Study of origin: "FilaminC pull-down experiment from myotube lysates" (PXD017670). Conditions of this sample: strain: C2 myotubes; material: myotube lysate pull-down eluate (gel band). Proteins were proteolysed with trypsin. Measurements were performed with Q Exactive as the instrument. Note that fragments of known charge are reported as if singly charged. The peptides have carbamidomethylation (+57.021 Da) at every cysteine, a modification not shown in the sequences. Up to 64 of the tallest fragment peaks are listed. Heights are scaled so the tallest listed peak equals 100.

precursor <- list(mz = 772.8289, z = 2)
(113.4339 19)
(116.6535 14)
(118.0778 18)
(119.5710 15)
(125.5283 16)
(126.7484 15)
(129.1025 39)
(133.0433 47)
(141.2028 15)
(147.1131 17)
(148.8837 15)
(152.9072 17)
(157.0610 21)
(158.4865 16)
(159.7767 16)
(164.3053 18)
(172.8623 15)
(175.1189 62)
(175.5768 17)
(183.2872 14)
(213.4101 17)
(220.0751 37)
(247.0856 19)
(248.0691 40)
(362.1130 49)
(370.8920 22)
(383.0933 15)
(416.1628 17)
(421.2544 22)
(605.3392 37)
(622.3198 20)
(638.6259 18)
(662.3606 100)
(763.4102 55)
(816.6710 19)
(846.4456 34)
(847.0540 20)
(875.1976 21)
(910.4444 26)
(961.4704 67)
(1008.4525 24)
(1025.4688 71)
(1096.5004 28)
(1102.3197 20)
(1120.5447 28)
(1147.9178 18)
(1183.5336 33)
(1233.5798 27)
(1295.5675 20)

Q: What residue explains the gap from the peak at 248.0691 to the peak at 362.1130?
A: The gap equals 114.0439 and corresponds to asparagine (N), which has a residue mass of 114.0429.

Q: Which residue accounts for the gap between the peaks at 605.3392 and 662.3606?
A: The residue matching the gap of 57.0214 is glycine (G), residue mass 57.0215.

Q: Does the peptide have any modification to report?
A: Yes. Modification entry: oxidation on M7.

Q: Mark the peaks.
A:
- y6, 662.36
- y9, 1025.47
- y9-CH4SO, 961.47
- y1, 175.12
- y7, 763.41
- b3, 362.11
- a1, 133.04
- b2, 248.07
- a2, 220.08
- y5, 605.34
- y8-CH4SO, 846.45
- y11, 1183.53
- y10, 1096.50
- y12-CH4SO, 1233.58
- y8, 910.44
- y9-NH3, 1008.45
- y3, 421.25

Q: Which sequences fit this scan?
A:
- CSNSADM[+15.9949]TGPSFVR [99%]

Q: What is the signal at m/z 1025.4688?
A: m/z 1025.4688 = y9; the last 9 residues (DMTGPSFVR), charge 1+.